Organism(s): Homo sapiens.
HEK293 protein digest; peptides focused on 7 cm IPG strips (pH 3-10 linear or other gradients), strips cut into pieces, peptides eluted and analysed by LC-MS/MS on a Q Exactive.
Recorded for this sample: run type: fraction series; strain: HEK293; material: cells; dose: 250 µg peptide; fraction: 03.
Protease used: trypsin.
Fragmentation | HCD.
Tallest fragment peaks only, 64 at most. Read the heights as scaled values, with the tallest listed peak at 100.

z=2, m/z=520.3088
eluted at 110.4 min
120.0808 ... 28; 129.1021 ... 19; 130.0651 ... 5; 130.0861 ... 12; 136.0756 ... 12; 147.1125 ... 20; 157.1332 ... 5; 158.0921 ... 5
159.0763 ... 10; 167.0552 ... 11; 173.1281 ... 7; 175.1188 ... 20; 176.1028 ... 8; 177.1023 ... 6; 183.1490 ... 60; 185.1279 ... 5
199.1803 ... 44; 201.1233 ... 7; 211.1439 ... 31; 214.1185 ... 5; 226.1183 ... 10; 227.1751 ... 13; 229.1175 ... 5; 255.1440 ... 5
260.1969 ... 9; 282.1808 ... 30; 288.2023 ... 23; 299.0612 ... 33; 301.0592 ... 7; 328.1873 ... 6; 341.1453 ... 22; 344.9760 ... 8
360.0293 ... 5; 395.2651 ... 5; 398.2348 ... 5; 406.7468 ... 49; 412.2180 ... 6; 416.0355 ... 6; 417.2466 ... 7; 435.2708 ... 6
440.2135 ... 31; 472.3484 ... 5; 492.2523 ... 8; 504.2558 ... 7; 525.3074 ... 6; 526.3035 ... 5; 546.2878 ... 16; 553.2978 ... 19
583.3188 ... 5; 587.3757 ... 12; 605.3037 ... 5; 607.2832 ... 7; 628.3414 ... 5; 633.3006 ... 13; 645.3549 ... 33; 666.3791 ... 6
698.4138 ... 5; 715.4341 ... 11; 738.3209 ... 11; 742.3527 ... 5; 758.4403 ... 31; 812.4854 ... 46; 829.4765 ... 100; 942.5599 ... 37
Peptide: PLALVEEIR 99%
Molecular formula: C47H82N12O14 | Calculated monoisotopic mass: 1038.6073 Da | Precursor mass error: -4.1 ppm | Share of listed intensity explained: 42% | Bonds covered: 8 of 8 | Protein: Cancer-related nucleoside-triphosphatase (NTPCR, Q9BSD7) | Protein positions: 151-159
Assigned peaks:
157.1332,internal-LA-CO
158.0921,y1-NH3
175.1188,y1
183.1490,a2
185.1279,internal-LA
201.1233,internal-VE-CO
211.1439,b2
229.1175,internal-VE
282.1808,b3
288.2023,y2
395.2651,b4
417.2466,y3
546.2878,y4
645.3549,y5
758.4403,y6
829.4765,y7
942.5599,y8